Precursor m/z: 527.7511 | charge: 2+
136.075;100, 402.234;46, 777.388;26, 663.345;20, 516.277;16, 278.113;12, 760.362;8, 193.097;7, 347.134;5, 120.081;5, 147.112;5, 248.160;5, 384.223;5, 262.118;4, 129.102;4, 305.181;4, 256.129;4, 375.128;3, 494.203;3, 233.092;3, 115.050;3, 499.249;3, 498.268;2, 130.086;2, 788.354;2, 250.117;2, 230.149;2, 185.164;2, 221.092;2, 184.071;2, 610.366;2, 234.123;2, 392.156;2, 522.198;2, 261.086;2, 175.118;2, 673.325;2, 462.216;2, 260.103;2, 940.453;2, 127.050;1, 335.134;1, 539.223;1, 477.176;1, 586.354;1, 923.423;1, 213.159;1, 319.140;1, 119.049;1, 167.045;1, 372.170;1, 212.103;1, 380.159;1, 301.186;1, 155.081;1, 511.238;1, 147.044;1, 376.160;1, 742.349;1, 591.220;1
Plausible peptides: {"GGYNFNPGTK": "high"}
Mods: none | Chemical formula: C47H67N13O15 | Theoretical neutral mass: 1053.4880 Da | Explained intensity: 87% | Backbone bonds with an ion: 8 of 9 | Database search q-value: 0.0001 | Species: Marchantia polymorpha | Measured neutral mass: 1053.488 Da | Order taken from the database: none
Fragment annotation: 136.08: Imm-Y | 402.23: y4 | 777.39: y7 | 663.35: y6 | 516.28: y5 | 278.11: b3 | 760.36: y7-17 | 193.10: internal-GY-28 | 120.08: Imm-F | 147.11: y1 | 248.16: y2 | 384.22: y4-18 | 262.12: internal-NF | 129.10: y1-18 | 305.18: y3 | 256.13: internal-PGT | 375.13: b4-17 | 115.05: b2 | 498.27: y5-18 | 130.09: y1-17 | 250.12: a3 | 230.15: y2-18 | 221.09: internal-GY | 234.12: internal-NF-28 | 392.16: b4 | 522.20: b5-17 | 462.22: y8-17^2 | 260.10: b3-18 | 940.45: y8 | 335.13: internal-GYN | 539.22: b5 | 923.42: y8-17 | 212.10: internal-NP | 155.08: internal-PG | 376.16: internal-NFN

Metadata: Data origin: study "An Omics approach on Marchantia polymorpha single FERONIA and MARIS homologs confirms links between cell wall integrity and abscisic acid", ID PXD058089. In terms of species, the sample is from Marchantia polymorpha. The sample: run type: fraction series; material: thallus with rhizoids; pooled conditions: Tak-1, Tak-2, Mpfer-1, Mpmri-1; extract: strong cation exchange fractionation; fraction: SCX fraction 6. Proteins were proteolysed with trypsin. The measurements used Q Exactive Plus as the mass spectrometer and HCD for fragmentation.